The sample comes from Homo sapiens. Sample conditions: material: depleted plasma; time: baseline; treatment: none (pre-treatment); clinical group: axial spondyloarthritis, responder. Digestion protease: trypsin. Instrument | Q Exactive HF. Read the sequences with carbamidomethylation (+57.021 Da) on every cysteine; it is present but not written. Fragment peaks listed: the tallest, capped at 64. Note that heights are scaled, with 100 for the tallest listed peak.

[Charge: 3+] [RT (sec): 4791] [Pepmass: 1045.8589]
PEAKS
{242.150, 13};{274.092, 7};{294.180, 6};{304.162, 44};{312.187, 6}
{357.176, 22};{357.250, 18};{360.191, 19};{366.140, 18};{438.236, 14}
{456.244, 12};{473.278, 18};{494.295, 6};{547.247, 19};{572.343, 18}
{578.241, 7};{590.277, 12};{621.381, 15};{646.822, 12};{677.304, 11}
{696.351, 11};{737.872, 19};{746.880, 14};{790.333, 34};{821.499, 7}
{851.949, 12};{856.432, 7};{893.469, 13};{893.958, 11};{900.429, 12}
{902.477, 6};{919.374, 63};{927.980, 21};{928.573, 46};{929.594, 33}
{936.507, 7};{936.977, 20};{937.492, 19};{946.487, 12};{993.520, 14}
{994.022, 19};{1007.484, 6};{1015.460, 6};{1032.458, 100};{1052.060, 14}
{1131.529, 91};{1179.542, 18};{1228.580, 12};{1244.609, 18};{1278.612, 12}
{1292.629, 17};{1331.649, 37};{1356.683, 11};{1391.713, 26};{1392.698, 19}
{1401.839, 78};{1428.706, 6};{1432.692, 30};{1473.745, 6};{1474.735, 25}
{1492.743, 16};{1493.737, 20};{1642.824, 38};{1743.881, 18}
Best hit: SILQ(deam)M(ox)SLDHHIVTPLTSLVIENEAGDER picked at isotope +1 (confidence 90%)
Formula: C134H220N36O48S | Calculated mass: 3133.5601 Da | Explained intensity: 62% | From protein: Inter-alpha-trypsin inhibitor heavy chain H2 (ITIH2, P19823) | Protein positions: 611-638 | Precursor neutral mass: 3134.555 Da (M+1 peak) | Stretches of unproven order: S1-M5, S6-H10, P14-L15, N22-E23, A24-D26, E27-R28
What each peak is: 304.162 y2, 357.176 internal-IEN, 456.244 internal-VIEN, 547.247 y5, 590.277 b5, 646.822 b11++, 696.351 b12++, 737.872 b13-H2O++, 746.880 b13++, 790.333 y7, 851.949 b15++, 893.469 b16-H2O++, 893.958 b16-NH3++, 902.477 b16++, 919.374 y8, 936.977 b17-H2O++, 993.520 b18-H2O++, 994.022 b18-NH3++, 1032.458 y9, 1052.060 b19++, 1131.529 y10, 1179.542 b10, 1244.609 y11, 1292.629 b11, 1331.649 y12, 1391.713 b12, 1432.692 y13, 1474.735 b13-H2O, 1492.743 b13, 1493.737 b13 isotope, 1642.824 y15, 1743.881 y16